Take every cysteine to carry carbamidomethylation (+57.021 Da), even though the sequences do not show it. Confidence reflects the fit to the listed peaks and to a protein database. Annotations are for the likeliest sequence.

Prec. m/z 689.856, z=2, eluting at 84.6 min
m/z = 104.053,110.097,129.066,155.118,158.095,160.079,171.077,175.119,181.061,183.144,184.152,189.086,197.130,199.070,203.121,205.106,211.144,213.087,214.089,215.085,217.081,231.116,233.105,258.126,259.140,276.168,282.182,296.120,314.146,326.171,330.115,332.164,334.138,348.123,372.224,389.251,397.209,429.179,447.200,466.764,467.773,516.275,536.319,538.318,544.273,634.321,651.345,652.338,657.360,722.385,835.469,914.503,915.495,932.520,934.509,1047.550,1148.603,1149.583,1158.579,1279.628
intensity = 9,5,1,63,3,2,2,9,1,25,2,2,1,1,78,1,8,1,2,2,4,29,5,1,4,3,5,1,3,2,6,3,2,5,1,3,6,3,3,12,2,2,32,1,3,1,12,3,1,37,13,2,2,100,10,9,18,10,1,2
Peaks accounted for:
- y1+, 175.119
- y2+, 276.168
- y3+, 389.251
- y4+, 536.319
- y5+, 651.345
- y6+, 722.385
- y7+, 835.469
- y8+, 932.520
- y8++, 466.764
- y9+, 1047.550
- y10+, 1148.603
- y11+, 1279.628
- b2+, 231.116
- b3+, 332.164
- y1-NH3+, 158.095
- y2-NH3+, 259.140
- y3-NH3+, 372.224
- y5-NH3+, 634.321
- y8-H2O+, 914.503
- y8-NH3+, 915.495
- b4-H2O+, 429.179
- a2+, 203.121
- int TD-CO, 189.086
- int TD-H2O, 199.070
- int PI, 211.144
- int DP, 213.087
- int TD, 217.081
- int PIA, 282.182
- int DPI, 326.171
- int MTD-H2O, 330.115
- int ADF, 334.138
- int MTD, 348.123
- int DPIA, 397.209
- int PIADF, 544.273
- int PIADFL, 657.360
- imm. M, 104.053
Sequence: VMTDPIADFLTR [99%]
Modified residues: none | Formula: C61H99N15O19S | Theoretical neutral mass: 1377.6962 Da | Explained intensity: 74% | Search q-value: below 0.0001 | From protein: Small ribosomal subunit protein uS8 (rpsH, P66632) | Protein's organism: Streptococcus pneumoniae | Precursor neutral mass: 1377.697 Da | Stretches of unproven order: none

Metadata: Derived from Streptococcus pneumoniae TIGR4. Conditions of this sample: strain: TIGR4; material: purified 70S ribosome; genotype: wild type; extract: in-gel trypsin digest, three gel slices. The peptides come from proteins digested with trypsin. The experiment used Q Exactive HF as its mass spectrometer.